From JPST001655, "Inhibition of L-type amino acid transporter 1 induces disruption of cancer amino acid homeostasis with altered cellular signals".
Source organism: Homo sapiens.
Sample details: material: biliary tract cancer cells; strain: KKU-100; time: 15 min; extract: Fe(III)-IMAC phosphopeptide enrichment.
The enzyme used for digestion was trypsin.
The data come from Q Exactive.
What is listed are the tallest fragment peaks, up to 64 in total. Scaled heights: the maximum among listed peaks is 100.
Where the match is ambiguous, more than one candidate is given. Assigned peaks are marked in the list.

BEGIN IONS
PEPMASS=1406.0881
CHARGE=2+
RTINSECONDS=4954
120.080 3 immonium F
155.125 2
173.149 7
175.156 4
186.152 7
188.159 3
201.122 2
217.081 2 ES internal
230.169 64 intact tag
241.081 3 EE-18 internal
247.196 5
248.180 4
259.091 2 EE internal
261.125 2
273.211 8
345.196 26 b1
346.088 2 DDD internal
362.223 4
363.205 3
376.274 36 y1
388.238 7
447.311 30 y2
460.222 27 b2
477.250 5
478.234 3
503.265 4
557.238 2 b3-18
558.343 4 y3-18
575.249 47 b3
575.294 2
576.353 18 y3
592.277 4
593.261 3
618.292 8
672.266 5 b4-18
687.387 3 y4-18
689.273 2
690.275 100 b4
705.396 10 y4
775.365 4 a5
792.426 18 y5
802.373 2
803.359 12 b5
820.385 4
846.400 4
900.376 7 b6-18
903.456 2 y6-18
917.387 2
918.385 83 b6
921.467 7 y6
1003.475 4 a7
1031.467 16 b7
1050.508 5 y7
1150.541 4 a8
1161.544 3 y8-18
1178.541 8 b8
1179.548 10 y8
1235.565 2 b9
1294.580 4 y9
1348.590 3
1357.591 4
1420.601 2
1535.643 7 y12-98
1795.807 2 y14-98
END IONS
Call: [+229.1629]-DDDDIDLFGS[+79.9663]DDEEESEEAK[+229.1629]
Certainty: very high, 99%
PTMs: a TMT 6/10/11-plex tag on the N-terminus, phosphorylation on S10 and a TMT 6/10/11-plex tag on K20 | Formula: C107[13C]8H174N23[15N]2O54P | Precursor mass error: +1.1 ppm | Matched intensity: 84% | Backbone bonds with an ion: 18 of 19 | From protein: Elongation factor 1-beta (EEF1B2, P24534) | Protein positions: 97-116 | Residues whose order the peaks leave open: S10-D11